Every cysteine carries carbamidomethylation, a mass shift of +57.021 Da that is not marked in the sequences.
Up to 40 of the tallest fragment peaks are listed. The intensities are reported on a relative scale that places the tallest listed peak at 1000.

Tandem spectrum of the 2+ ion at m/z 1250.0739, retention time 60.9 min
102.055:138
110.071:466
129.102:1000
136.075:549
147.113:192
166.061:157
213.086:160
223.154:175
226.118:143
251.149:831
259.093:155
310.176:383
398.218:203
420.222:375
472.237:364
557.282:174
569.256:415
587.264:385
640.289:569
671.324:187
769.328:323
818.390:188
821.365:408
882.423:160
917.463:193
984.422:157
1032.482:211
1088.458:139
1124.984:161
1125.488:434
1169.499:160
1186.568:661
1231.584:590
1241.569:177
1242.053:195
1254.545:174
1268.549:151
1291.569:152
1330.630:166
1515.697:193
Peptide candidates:
1) LDKDDYAYNAVAQDVFNHSWK - good
From protein: TATA box-binding protein-associated factor RNA polymerase I subunit A (TAF1A, Q15573)
Order not fixed by the main ion series: L1-D4, Y6-A7, N9-A10, A12-Q13, S19-W20
Fragment ions:
mz,ion
147.113,y1
420.222,y3
557.282,y4
671.324,y5
818.390,y6
917.463,y7
1032.482,y8
1231.584,y10
1330.630,y11
472.237,b4
587.264,b5
821.365,b7
984.422,b8
1169.499,b10
129.102,y1-H2O
569.256,b5-H2O
1241.569,p-NH3 2+
110.071,imm. H
136.075,imm. Y

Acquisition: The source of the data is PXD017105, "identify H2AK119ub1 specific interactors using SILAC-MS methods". Sample source (organism): Homo sapiens. Conditions of this sample: strain: HEK293T; material: nuclear extract pull-down; extract: mononucleosome pull-down, in-gel digest; bait: H2AK119ub1 mononucleosome and unmodified H2A mononucleosome mixed. Proteins were cut into peptides with trypsin. The measurements used Q Exactive as the mass spectrometer and HCD for fragmentation.